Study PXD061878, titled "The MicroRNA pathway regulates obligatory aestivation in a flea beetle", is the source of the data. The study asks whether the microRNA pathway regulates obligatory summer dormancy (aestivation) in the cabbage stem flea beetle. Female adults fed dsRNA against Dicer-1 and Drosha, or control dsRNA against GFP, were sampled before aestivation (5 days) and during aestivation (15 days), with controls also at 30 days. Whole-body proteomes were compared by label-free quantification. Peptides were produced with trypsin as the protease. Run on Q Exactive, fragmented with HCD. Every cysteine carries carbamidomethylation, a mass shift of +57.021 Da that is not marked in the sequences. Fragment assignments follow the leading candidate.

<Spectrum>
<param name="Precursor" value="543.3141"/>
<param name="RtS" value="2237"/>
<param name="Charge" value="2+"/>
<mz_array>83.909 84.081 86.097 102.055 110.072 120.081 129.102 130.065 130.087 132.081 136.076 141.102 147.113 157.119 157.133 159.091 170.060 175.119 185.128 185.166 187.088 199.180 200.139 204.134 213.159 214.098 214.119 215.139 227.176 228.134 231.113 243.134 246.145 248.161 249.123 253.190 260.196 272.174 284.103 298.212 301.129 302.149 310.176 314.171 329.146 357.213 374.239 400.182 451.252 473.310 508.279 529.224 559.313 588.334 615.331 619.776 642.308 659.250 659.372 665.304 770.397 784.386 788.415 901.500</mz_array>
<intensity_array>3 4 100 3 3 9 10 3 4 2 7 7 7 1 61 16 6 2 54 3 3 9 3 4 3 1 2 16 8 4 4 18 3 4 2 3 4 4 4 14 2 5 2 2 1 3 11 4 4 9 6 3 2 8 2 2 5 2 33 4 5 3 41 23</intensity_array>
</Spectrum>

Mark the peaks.
y1: 147.113
y2: 260.196
y3: 374.239
y4: 473.310
y5: 588.334
y6: 659.372
y7: 788.415
y8: 901.500
y8(2+): 451.252
b2: 185.128
b3: 298.212
y1-18: 129.102
y1-17: 130.087
y3-17: 357.213
y7-18: 770.397
a2: 157.133
int. LI-28: 199.180
int. NI-28: 200.139
int. VN: 214.119
int. IE-28: 215.139
int. LI: 227.176
int. NI: 228.134
int. IE: 243.134
int. IEA: 314.171
int. DVN: 329.146
int. ADVN: 400.182
K-17 immonium: 84.081
L/I immonium: 86.097
E immonium: 102.055

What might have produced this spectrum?
* ALIEADVNIK (99%)

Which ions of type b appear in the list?
b2 and b3.

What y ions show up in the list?
y1, y2, y3, y4, y5, y6, y7 and y8.